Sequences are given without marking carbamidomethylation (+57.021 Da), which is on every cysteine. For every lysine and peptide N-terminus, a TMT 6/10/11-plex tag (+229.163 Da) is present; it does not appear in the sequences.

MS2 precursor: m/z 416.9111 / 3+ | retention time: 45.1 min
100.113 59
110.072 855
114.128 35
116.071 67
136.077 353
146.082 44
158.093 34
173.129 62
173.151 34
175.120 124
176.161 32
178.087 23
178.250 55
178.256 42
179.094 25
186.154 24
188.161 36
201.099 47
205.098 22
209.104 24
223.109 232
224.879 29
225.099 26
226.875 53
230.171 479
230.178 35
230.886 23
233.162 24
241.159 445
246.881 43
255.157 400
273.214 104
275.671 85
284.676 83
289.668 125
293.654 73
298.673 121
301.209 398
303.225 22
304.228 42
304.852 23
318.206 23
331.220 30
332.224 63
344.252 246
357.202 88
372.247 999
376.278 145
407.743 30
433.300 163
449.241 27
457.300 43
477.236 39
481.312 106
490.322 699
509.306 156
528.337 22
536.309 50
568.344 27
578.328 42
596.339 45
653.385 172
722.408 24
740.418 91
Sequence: AAHSYGGK
Posterior probability: 0.99
Could also be: none in contention
Modified residues: only the fixed ones | Formula: C50[13C]8H91N13[15N]2O15 | Share of listed intensity explained: 71% | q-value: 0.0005 | Protein: Putative 3-methyladenine DNA glycosylase (DSY3705, Q24R48) | Residues: 51-58 | Protein's organism: Desulfitobacterium hafniense | Stretches of unproven order: none
Peak annotations: imm. H (110.072) | imm. Y (136.077) | int AH (209.104) | int HS (225.099) | cleaved tag (230.171) | b3^2+ (255.157) | a1 (273.214) | b4-H2O^2+ (289.668) | b4^2+ (298.673) | b1 (301.209) | a2 (344.252) | b2 (372.247) | y1 (376.278) | y2 (433.300) | a3 (481.312) | y3 (490.322) | b3 (509.306) | a4 (568.344) | b4-H2O (578.328) | b4 (596.339) | y4 (653.385) | y5-H2O (722.408) | y5 (740.418)

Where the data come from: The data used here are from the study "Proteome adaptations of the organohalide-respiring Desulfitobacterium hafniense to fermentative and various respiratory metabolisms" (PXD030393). The specimen is from Desulfitobacterium hafniense DCB-2. Experimental condition: strain: DCB-2; material: cells; extract: OFF-Gel peptide fraction; fraction: 12. Proteolytic enzyme: trypsin. Fragmentation by HCD; spectra measured on Orbitrap Fusion Lumos.